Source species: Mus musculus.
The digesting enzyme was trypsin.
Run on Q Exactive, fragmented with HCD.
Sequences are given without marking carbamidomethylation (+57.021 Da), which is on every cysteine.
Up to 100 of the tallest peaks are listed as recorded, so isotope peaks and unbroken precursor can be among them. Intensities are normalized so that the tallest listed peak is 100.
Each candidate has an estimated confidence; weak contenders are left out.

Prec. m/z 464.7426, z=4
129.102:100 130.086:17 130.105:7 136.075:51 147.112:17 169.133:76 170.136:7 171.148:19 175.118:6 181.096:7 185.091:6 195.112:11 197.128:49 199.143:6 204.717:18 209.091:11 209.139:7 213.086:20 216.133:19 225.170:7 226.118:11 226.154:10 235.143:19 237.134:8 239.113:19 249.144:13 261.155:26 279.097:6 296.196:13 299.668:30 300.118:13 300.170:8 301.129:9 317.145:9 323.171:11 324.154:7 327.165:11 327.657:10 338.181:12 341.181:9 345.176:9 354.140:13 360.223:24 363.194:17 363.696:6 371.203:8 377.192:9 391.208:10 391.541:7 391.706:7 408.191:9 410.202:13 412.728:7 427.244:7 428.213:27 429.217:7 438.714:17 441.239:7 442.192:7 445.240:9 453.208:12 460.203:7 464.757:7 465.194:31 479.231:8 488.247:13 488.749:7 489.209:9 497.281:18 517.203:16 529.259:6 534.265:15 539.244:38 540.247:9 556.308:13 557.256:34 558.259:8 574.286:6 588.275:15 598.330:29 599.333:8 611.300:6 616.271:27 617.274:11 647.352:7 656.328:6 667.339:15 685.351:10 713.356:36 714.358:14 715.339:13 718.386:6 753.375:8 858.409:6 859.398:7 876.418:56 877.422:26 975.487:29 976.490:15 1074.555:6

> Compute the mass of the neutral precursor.
Neutral mass: 1854.941 Da; formula: (m/z − 1.00728) × 4.

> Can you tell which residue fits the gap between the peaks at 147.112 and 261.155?
Gap 114.043: asparagine (N), residue mass 114.043.

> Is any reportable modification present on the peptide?
Negative.

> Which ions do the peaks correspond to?
y(1) +K	147.11
y(2) +N	261.16
y(3) +V	360.22
y(4) +H	497.28
y(4)^2	249.14
y(5) +T	598.33
y(5)^2	299.67
y(6) +D	713.36
y(7) +Y	876.42
y(7)^2	438.71
y(8) +V	975.49
y(8)^2	488.25
y(9) +V	1074.56
y(10)^3 +P	391.21
b(2) +KP	226.15
b(3) +D	341.18
b(4) +S	428.21
b(5) +K	556.31
b(6) +E	685.35
b(8)^2 +PV	441.24
y(1)-H2O	129.10
y(1)-NH3	130.09
y(7)-H2O	858.41
y(7)-NH3	859.40
b(3)-H2O	323.17
b(3)-NH3	324.15
b(4)-H2O	410.20
b(6)-H2O	667.34
int(PVV)	296.20
int(PDS)	300.12
int(SKE-H2O)	327.17
int(THV)	338.18
int(SKE)	345.18
int(DTH)	354.14
int(DTHV)	453.21
int(DSKE)	460.20
int(YDTH)	517.20
int(PDSKE)	557.26
int(PVVYD)	574.29
imm. Y	136.08
y(1)-H2O+i	130.11
y(5)^2+i	300.17
y(10)^3+i	391.54
b(4)+i	429.22
y(8)^2+i	488.75
int(PDSKE)+i	558.26
y(5)+i	599.33
y(6)+i	714.36
y(7)+i	877.42
y(8)+i	976.49

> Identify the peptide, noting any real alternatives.
KPDSKEPVVYDTHVNK (very strong, 99%)

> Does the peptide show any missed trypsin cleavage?
Uncut after K5; total 1.

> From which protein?
Titin (Ttn, A2ASS6), residues 17946 to 17961.

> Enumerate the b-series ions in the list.
b2, b3, b4, b5, b6 and b8.

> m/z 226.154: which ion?
That's b(2) at m/z 226.154, in other words the first 2 residues (KP), charge 1+.